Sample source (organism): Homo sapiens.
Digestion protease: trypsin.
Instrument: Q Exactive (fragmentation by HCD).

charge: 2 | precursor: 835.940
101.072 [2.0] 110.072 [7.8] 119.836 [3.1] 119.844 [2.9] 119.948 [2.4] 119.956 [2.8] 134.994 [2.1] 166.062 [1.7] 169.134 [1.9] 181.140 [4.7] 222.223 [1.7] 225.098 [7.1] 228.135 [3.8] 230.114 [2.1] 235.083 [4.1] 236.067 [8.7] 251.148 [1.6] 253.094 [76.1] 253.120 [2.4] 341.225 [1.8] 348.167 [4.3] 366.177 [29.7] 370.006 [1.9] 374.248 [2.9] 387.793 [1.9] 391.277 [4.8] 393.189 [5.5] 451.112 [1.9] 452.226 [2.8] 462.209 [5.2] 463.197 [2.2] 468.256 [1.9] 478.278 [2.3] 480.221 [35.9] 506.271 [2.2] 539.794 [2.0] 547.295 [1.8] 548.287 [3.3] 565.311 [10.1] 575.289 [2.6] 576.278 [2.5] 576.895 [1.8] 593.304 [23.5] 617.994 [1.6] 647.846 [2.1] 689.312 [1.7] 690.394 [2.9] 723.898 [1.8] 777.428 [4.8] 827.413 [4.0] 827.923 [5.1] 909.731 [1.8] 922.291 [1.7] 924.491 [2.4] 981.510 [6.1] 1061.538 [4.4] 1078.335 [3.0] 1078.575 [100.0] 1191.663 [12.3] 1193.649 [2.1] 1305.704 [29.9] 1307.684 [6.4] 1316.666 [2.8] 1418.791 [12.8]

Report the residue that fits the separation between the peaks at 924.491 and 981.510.
A residue mass of 57.021, that of glycine (G), matches the observed gap of 57.019.

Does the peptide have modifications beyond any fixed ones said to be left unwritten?
The answer is yes: a heavy SILAC label on R15.

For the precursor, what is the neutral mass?
By the relation M = (m/z − 1.00728) × 2, M is 1669.865 Da.

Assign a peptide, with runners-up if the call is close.
- DHINLPGFSGQNPLR(+6): 99%

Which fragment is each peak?
181.140 = y1 | 391.277 = y3 | 690.394 = y6 | 777.428 = y7 | 924.491 = y8 | 981.510 = y9 | 1078.575 = y10 | 539.794 = y10(2+) | 1191.663 = y11 | 1305.704 = y12 | 1418.791 = y13 | 253.094 = b2 | 366.177 = b3 | 480.221 = b4 | 593.304 = b5 | 374.248 = y3-NH3 | 1061.538 = y10-NH3 | 235.083 = b2-H2O | 348.167 = b3-H2O | 462.209 = b4-H2O | 463.197 = b4-NH3 | 575.289 = b5-H2O | 576.278 = b5-NH3 | 225.098 = a2 | 452.226 = a4 | 565.311 = a5 | 827.413 = precursor-NH3(2+) | 228.135 = internal IN | 478.278 = internal HINL | 101.072 = imm. Q | 110.072 = imm. H

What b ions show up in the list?
b2, b3, b4 and b5.

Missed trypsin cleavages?
Zero missed sites.

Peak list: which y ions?
y1, y3, y6, y7, y8, y9, y10, y11, y12 and y13.

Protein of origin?
Purine nucleoside phosphorylase (PNP, P00491), residues 134 to 148.